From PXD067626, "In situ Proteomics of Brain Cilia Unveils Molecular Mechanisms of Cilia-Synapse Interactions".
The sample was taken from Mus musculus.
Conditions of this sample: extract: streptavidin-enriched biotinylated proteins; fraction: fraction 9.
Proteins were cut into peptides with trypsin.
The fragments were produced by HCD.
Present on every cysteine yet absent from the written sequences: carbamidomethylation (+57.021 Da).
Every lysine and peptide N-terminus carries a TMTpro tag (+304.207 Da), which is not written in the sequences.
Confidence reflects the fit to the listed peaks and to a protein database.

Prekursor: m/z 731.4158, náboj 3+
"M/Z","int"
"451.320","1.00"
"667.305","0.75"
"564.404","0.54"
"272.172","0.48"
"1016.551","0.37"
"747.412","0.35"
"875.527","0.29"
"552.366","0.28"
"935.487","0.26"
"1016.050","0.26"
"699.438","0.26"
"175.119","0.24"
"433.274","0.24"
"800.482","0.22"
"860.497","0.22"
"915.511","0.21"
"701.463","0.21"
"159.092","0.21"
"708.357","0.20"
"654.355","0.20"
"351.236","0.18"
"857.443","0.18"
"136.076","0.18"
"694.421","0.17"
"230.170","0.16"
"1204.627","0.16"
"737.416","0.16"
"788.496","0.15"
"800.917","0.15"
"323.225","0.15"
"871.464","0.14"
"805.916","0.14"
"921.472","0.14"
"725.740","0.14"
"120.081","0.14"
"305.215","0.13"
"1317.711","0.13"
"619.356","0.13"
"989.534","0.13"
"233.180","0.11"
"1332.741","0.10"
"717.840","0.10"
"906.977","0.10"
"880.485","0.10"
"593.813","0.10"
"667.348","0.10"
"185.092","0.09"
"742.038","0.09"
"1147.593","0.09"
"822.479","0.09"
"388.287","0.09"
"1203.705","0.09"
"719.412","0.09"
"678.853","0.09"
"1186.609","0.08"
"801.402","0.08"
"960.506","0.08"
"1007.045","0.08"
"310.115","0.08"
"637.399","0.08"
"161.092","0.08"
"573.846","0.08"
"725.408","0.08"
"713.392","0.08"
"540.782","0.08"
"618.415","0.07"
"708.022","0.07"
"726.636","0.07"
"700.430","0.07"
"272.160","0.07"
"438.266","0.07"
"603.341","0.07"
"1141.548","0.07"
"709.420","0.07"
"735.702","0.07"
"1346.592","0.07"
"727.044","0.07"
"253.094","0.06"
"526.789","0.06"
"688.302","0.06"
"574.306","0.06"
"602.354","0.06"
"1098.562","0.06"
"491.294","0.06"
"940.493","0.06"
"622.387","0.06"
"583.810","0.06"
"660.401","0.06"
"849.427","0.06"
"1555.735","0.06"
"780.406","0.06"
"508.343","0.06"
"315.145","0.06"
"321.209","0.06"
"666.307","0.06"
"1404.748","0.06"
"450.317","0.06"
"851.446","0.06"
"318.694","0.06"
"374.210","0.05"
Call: QWQIEGTGISSHLK (confidence 99%)
PTMs: only the fixed ones | Elemental formula: C86[13C]14H160N22[15N]4O28 | Theoretical neutral mass: 2191.2246 Da | Explained intensity: 38% | Bond coverage: 12 of 13 | Protein: Ubiquitin carboxyl-terminal hydrolase 34 (Usp34, Q6ZQ93) | Organism: Mus musculus | Measured neutral mass: 2191.226 Da | Order not fixed by the main ion series: T7-G8
Fragment annotation:
| m/z | ion |
|---|---|
| 451.320 | y1+ |
| 564.404 | y2+ |
| 701.463 | y3+ |
| 351.236 | y3++ |
| 788.496 | y4+ |
| 875.527 | y5+ |
| 438.266 | y5++ |
| 573.846 | y8++ |
| 1203.705 | y9+ |
| 602.354 | y9++ |
| 1332.741 | y10+ |
| 880.485 | y13++ |
| 433.274 | b1+ |
| 619.356 | b2+ |
| 747.412 | b3+ |
| 860.497 | b4+ |
| 989.534 | b5+ |
| 1204.627 | b8+ |
| 1317.711 | b9+ |
| 1404.748 | b10+ |
| 871.464 | b13++ |
| 1186.609 | b8-H2O+ |
| 805.916 | b12-H2O++ |
| 719.412 | a3+ |
| 725.408 | prec-H2O+++ |
| 725.740 | prec-NH3+++ |
| 272.160 | int. TGI |
| 159.092 | W immonium |
| 305.215 | tag ion |